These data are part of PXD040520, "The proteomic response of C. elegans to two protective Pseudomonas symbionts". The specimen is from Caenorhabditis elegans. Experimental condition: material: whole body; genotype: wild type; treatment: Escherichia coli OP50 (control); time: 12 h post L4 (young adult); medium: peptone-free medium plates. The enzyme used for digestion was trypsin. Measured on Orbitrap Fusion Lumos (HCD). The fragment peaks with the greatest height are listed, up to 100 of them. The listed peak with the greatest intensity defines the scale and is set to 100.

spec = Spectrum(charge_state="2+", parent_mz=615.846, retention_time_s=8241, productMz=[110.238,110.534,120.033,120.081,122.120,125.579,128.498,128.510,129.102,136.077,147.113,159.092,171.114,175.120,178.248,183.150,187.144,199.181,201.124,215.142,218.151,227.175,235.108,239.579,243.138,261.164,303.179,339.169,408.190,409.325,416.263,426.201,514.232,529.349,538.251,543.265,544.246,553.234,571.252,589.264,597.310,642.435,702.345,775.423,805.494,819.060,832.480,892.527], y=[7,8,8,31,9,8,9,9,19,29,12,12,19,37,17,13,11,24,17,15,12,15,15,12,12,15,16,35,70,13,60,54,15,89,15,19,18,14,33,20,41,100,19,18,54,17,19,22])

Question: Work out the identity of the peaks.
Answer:
imm(Y)	136.077
y1	175.120
int II-CO	199.181
int II	227.175
y2	303.179
b3	339.169
b4-H2O	408.190
y3	416.263
b4	426.201
y4	529.349
b5-H2O	571.252
b5	589.264
y5	642.435
b6	702.345
y6	805.494
y7	892.527

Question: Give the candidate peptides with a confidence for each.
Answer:
1. (pyro)-QLNSYIILQR, 0.99

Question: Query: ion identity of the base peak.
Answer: The signal at m/z 642.435 is annotated y5: the last 5 residues (IILQR), charge 1+.